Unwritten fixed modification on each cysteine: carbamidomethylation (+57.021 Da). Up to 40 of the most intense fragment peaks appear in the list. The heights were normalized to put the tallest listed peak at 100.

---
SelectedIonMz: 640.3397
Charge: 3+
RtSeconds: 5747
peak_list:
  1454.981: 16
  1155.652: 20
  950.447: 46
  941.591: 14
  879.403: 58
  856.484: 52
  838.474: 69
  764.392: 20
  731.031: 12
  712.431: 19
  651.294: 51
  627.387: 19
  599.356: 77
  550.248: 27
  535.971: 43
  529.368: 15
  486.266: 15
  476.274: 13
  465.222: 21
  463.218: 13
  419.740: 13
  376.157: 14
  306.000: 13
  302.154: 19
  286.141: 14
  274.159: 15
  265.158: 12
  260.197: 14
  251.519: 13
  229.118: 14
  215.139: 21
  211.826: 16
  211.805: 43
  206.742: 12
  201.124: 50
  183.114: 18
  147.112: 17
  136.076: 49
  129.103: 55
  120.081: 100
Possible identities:
1) RLTDLIGSLADLTSGSGDK (confidence 0.99)
Modified residues: none
Calculated monoisotopic mass: 1918.0007 Da
Error: -1.8 ppm
Share of listed intensity explained: 57%
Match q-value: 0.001
Precursor neutral mass: 1917.997 Da
Fragment matches:
| m/z | ion |
|---|---|
| 129.103 | y1-H2O |
| 147.112 | y1 |
| 183.114 | SL-H2O internal |
| 201.124 | SL internal |
| 215.139 | LT internal |
| 229.118 | DL internal |
| 419.740 | b8-H2O²⁺ |
| 463.218 | y5 |
| 486.266 | b4 |
| 550.248 | y6 |
| 599.356 | b5 |
| 651.294 | y7 |
| 712.431 | b6 |
| 764.392 | y8 |
| 838.474 | b8-H2O |
| 856.484 | b8 |
| 879.403 | y9 |
| 950.447 | y10 |
| 1155.652 | b11 |

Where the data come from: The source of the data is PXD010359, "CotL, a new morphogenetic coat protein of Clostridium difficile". The sample material stems from Clostridioides difficile 630. Conditions of this sample: strain: 630; material: spores; extract: total spore proteins, urea 8 M. Peptides were generated by digestion with trypsin. The peptide ions were fragmented by HCD; the mass spectrometer was Q Exactive HF.